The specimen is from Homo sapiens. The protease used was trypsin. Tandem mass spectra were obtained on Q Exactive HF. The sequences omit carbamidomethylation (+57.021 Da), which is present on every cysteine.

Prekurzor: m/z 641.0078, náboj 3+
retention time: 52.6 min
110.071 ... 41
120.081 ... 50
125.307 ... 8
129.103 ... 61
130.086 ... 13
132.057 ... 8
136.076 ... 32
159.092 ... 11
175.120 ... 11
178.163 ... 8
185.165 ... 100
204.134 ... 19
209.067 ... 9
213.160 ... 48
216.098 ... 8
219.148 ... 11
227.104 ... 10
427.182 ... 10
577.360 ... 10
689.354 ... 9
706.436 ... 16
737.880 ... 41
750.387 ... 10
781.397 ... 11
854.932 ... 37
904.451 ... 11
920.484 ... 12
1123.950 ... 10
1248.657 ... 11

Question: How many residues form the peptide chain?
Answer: The peptide is 18 residues long.

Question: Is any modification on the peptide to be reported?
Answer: The answer is no.

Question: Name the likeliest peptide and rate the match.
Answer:
- IVFSPEEAKAVSSQMIGK | secure, 99%

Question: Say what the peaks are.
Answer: 120.081 is immonium F, 129.103 is y1-H2O, 130.086 is y1-NH3, 185.165 is a2, 204.134 is y2, 213.160 is b2, 216.098 is SQ internal, 227.104 is PE internal, 427.182 is PEEA internal, 689.354 is y13++, 737.880 is y14++, 750.387 is y7, 781.397 is y15++, 854.932 is y16++, 920.484 is y9, 1248.657 is y12

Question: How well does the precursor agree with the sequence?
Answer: The theoretical m/z is 641.0082, which gives an error of -0.6 ppm.